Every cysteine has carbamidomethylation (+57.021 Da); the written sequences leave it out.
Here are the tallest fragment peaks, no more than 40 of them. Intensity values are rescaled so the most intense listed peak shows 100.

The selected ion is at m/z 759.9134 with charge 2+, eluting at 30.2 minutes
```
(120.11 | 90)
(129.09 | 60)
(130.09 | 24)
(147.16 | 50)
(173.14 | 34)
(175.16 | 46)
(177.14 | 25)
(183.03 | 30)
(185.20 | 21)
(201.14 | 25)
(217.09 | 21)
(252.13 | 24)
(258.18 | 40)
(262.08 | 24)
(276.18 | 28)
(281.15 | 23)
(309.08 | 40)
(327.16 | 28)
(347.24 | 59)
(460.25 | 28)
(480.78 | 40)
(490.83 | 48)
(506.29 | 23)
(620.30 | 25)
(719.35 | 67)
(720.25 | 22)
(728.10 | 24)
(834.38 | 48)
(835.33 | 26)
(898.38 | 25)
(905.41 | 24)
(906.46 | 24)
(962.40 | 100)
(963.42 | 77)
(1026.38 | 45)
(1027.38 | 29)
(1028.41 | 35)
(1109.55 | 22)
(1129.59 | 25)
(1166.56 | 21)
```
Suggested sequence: M[Oxidation]NKTQLIDVIAEK [secure, 99%]
Precursor mass error: -0.1 ppm | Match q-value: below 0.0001 | Precursor neutral mass: 1517.812 Da | Residues the ladder does not order: M1-N2, Q5-D8
Peak annotations:
```
(120.11 | 90) a1
(129.09 | 60) y1-H2O
(130.09 | 24) ?
(147.16 | 50) y1
(173.14 | 34) ?
(175.16 | 46) ?
(177.14 | 25) ?
(183.03 | 30) ?
(185.20 | 21) ?
(201.14 | 25) ?
(217.09 | 21) ?
(252.13 | 24) ?
(258.18 | 40) ?
(262.08 | 24) b2
(276.18 | 28) y2
(281.15 | 23) ?
(309.08 | 40) ?
(327.16 | 28) ?
(347.24 | 59) y3
(460.25 | 28) y4
(480.78 | 40) b8(2+)
(490.83 | 48) ?
(506.29 | 23) ?
(620.30 | 25) ?
(719.35 | 67) ?
(720.25 | 22) ?
(728.10 | 24) ?
(834.38 | 48) ?
(835.33 | 26) ?
(898.38 | 25) ?
(905.41 | 24) ?
(906.46 | 24) ?
(962.40 | 100) ?
(963.42 | 77) ?
(1026.38 | 45) ?
(1027.38 | 29) ?
(1028.41 | 35) y9
(1109.55 | 22) ?
(1129.59 | 25) y10
(1166.56 | 21) ?
```

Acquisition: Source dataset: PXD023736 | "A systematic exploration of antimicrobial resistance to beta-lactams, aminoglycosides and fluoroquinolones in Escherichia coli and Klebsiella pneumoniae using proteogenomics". Source species: Escherichia coli. Experimental condition: material: cell pellet; medium: Mueller-Hinton II broth; time: overnight culture. Enzyme: trypsin. Instrument = Orbitrap Fusion Lumos; fragmentation = HCD. MS2 resolution: low (0.5 m/z tolerance).